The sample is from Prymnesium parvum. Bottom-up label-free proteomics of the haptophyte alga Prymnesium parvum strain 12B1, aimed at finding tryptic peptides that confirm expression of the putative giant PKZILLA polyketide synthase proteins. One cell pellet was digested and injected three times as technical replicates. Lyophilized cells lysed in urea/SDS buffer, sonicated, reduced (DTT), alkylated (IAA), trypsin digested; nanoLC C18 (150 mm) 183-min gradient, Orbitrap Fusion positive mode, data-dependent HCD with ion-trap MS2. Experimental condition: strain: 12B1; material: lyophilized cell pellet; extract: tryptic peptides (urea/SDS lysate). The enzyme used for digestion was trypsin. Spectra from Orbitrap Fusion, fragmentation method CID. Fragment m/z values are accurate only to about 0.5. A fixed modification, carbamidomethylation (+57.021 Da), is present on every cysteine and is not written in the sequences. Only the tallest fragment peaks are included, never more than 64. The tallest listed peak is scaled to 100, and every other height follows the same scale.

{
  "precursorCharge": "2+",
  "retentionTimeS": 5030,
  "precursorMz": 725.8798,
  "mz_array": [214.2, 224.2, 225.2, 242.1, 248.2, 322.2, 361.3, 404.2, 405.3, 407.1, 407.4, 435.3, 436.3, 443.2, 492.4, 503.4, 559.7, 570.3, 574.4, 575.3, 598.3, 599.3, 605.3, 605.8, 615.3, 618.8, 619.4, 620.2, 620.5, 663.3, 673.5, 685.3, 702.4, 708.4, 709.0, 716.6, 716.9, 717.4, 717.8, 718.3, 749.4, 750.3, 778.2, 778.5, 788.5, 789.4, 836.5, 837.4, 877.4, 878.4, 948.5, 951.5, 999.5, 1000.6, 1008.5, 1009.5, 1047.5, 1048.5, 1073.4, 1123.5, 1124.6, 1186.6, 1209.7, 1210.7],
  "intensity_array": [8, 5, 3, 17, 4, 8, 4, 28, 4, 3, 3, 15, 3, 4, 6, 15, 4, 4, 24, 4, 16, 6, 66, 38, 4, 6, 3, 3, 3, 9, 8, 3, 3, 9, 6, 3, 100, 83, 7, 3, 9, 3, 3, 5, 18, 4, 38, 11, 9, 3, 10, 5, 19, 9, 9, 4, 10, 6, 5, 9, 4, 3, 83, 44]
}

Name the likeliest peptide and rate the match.
QLPLYSEQMLTK
Estimated confidence: very high, 99%

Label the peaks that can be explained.
a2 = 214.2 | b2-H2O = 224.2 | b2 = 242.1 | y2 = 248.2 | b3-NH3 = 322.2 | y3 = 361.3 | b4-NH3 = 435.3 | b4-NH3 iso1 = 436.3 | y4 = 492.4 | b5-NH3 = 598.3 | b5-NH3 iso1 = 599.3 | y10++ = 605.3 | b5 = 615.3 | b6-NH3 = 685.3 | b6 = 702.4 | precursor-H2O++ = 716.9 | y6 = 749.4 | y6 iso1 = 750.3 | y7 = 836.5 | y7 iso1 = 837.4 | y8 = 999.5 | y8 iso1 = 1000.6 | b9-NH3 = 1073.4 | b10-NH3 = 1186.6 | y10 = 1209.7 | y10 iso1 = 1210.7

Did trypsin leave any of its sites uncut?
Zero.